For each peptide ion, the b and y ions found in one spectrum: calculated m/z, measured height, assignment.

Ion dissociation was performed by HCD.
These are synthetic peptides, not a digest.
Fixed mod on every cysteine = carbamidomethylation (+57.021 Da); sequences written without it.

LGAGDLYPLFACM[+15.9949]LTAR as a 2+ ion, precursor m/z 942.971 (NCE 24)
171.113 1 b2
175.119 1 y1
242.150 1 b3
246.156 1 y2
347.204 2 y3
414.198 10 b5
460.288 1 y4
527.282 9 b6
598.302 6 y10++
607.323 1 y5
679.833 6 y11++
690.346 30 b7
736.375 1 y12++
767.354 5 y6
787.398 1 b8
822.400 1 y14++
838.391 10 y7
857.918 1 y15++
886.429 1 y16++
900.483 3 b9
985.459 8 y8
1047.551 3 b10
1098.543 3 y9
1118.588 1 b11
1195.596 100 y10
1358.660 20 y11
1425.654 1 b13
1471.744 4 y12
1538.738 1 b14
1586.771 1 y13
1639.786 1 b15
1643.792 1 y14

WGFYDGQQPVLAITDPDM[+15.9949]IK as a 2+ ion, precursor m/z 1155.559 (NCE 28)
147.113 4 y1
244.108 12 b2
260.197 4 y2
391.176 21 b3
407.232 9 y3
554.240 7 b4
619.312 100 y5
669.267 22 b5
734.339 14 y6
835.387 36 y7
854.347 15 b7
948.471 26 y8
982.405 41 b8
1019.508 36 y9
1132.592 18 y10
1178.526 8 b10
1291.611 9 b11
1328.713 93 y12
1362.648 12 b12
1456.772 12 y13
1475.732 8 b13
1641.852 7 y15
1691.806 5 b15
1756.879 6 y16

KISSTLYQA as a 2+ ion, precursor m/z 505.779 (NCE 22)
218.114 29 y2
242.186 4 b2
315.695 2 b6++
329.218 5 b3
381.177 14 y3
397.226 29 b7++
416.250 2 b4
461.256 28 b8++
494.261 2 y4
517.298 7 b5
595.309 1 y5
630.382 100 b6
682.341 2 y6
769.373 2 y7
793.445 79 b7
921.504 12 b8

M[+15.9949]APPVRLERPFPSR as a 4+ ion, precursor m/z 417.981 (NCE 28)
175.119 2 y1
180.106 1 y3++
219.080 3 b2
302.166 1 y5++
316.133 1 b3
359.204 3 y3
380.217 1 y6++
391.223 1 b7++
419.579 1 y10+++
444.738 1 y7++
451.930 25 y11+++
484.281 100 y12+++
501.280 2 y8++
506.272 2 y4
507.960 16 y13+++
579.331 1 y9++
582.321 1 b10++
603.325 3 y5
677.391 1 y11++

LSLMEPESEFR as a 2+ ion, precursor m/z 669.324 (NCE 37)
175.119 11 y1
201.123 20 b2
314.207 7 b3
322.187 23 y2
382.682 7 y6++
445.248 1 b4
451.230 2 y3
538.262 19 y4
574.291 1 b5
667.305 5 y5
764.357 100 y6
893.400 27 y7
1024.440 27 y8
1137.525 8 y9
1224.557 7 y10

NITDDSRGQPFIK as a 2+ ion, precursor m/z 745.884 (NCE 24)
147.113 72 y1
228.134 59 b2
466.769 35 y8++
504.318 85 y4
524.283 33 y9++
616.289 73 b11++
632.320 68 y11++
672.831 50 b12++
932.531 54 y8
987.449 100 b9
1231.570 52 b11
1263.633 66 y11
1344.654 58 b12

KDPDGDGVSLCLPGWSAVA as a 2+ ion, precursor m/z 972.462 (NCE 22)
189.123 8 y2
244.129 5 b2
260.160 2 y3
347.193 4 y4
456.209 3 b4
533.272 2 y5
628.257 5 b6
677.819 4 b13++
685.279 3 b7
687.346 70 y7
706.330 5 b14++
784.347 21 b8
799.369 20 b15++
800.430 10 y8
842.885 19 b16++
871.379 9 b9
878.404 35 b17++
927.938 24 b18++
960.461 5 y9
984.463 15 b10
1073.545 1 y10
1144.494 13 b11
1160.577 3 y11
1257.578 100 b12
1354.631 3 b13
1411.652 9 b14
1597.732 10 b15
1684.764 3 b16
1700.795 2 y17
1755.801 3 b17

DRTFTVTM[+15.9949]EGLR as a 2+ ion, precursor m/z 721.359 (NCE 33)
175.119 52 y1
272.135 29 b2
288.203 5 y2
345.224 55 y3
373.183 5 b3
474.267 7 y4
621.299 7 b5
621.302 7 y5
663.845 100 y11++
720.367 20 b6
722.350 18 y6
821.415 25 b7
821.419 25 y7
922.466 16 y8
1069.535 12 y9
1097.493 11 b9
1154.515 8 b10
1170.582 13 y10
1267.599 13 b11

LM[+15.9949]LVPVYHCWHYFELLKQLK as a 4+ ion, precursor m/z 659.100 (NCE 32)
147.113 8 y1
260.197 6 y2
261.127 53 b2
371.763 1 y6++
374.211 22 b3
388.255 7 y3
436.284 1 y7++
473.279 8 b4
509.818 1 y8++
516.350 8 y4
570.332 1 b5
591.350 3 y9++
601.312 4 y13+++
629.434 8 y5
655.666 7 y14+++
688.689 3 y15+++
721.040 100 y16+++
726.849 2 b11++
742.519 8 y6
752.919 3 y11++
754.063 10 y17+++
791.757 2 y18+++
832.464 1 b7
832.935 11 y12++
840.769 3 y19+++
871.561 9 y7
901.464 14 y13++
982.996 18 y14++
1018.630 10 y8
1032.530 5 y15++
1081.056 36 y16++
1181.693 5 y9
1318.752 1 y10

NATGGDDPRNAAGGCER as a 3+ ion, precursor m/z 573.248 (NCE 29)
175.119 1 y1
186.087 8 b2
287.135 2 b3
442.696 1 b9++
495.730 1 y9++
521.214 1 y4
535.237 1 b11++
544.257 100 y10++
578.235 2 y5
601.770 3 y11++
631.232 1 b7
649.272 1 y6
659.284 1 y12++
687.794 5 y13++
707.792 1 b15++
716.305 28 y14++
720.309 1 y7
766.829 40 y15++
802.348 2 y16++
834.352 1 y8

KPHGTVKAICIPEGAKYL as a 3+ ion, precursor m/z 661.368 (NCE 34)
132.102 19 y1
226.155 100 b2
295.165 52 y2
363.214 17 b3
374.727 7 b7++
389.211 24 y7++
410.245 18 b8++
420.235 23 b4
423.260 29 y3
466.787 15 b9++
494.297 4 y4
521.283 8 b5
546.803 24 b10++
551.319 19 y5
603.345 23 b11++
620.352 28 b6
680.361 7 y6
716.392 5 b13++
731.410 4 y13++
744.903 5 b14++
748.446 13 b7
777.414 86 y7
780.422 20 b15++
819.484 12 b8
844.469 5 b16++
890.498 7 y8
927.501 5 y17++
932.568 11 b9
1050.529 7 y9
1092.598 6 b10
1205.682 8 b11

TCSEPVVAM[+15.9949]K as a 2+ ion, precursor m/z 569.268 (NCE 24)
147.113 10 y1
262.086 78 b2
294.148 6 y2
349.118 15 b3
365.185 18 y3
464.254 10 y4
478.160 19 b4
518.744 17 y9++
660.375 78 y6
674.281 6 b6
773.350 10 b7
789.417 18 y7
876.450 100 y8